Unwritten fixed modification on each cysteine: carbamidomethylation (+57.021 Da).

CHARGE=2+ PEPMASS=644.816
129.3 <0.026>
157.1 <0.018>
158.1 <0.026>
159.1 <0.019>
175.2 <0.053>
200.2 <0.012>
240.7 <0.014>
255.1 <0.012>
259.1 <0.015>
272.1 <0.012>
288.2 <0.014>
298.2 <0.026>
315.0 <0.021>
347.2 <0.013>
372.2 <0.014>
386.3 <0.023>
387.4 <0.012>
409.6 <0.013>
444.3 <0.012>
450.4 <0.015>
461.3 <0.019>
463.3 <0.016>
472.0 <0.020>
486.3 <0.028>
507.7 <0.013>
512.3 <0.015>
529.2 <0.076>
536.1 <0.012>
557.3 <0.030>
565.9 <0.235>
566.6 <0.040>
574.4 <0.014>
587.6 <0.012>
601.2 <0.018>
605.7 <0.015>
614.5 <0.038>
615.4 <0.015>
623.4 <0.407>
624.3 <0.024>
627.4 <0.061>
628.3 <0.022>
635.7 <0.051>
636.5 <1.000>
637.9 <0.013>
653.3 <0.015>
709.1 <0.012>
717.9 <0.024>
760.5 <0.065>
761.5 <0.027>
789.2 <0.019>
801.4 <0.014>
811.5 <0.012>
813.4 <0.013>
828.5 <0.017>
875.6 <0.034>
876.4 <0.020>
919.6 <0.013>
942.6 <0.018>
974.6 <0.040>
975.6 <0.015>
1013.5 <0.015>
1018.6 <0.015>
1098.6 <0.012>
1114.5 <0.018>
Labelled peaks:
175.2	y1 +R
760.5	y7
875.6	y8 +D
974.6	y9 +V
565.9	y10^2+ +R
315.0	b2 +[Carbamyl]-DR
529.2	b4 +VD
158.1	y1-NH3
298.2	b2-NH3
386.3	a3
761.5	y7 isotope
876.4	y8 isotope
975.6	y9 isotope
Candidates: {"[Carbamyl]-DRVDDALNATR": "good, 85%", "anything else": "speculative, 15%"}
Modifications: carbamylation on the N-terminus
Chemical formula: C50H85N19O21
Calculated monoisotopic mass: 1287.6167 Da
Bond coverage: 5 of 10
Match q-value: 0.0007
Measured neutral mass: 1287.617 Da
Residues the ladder does not order: D5-T10

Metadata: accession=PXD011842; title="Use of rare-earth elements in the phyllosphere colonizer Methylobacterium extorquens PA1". Sample species: Methylorubrum extorquens PA1. The sample: strain: PA1; material: bacterial cells. The peptides come from proteins digested with trypsin. Instrument: Orbitrap Fusion (fragmentation by HCD). Fragments were measured at unit resolution, so match them within 0.5 m/z.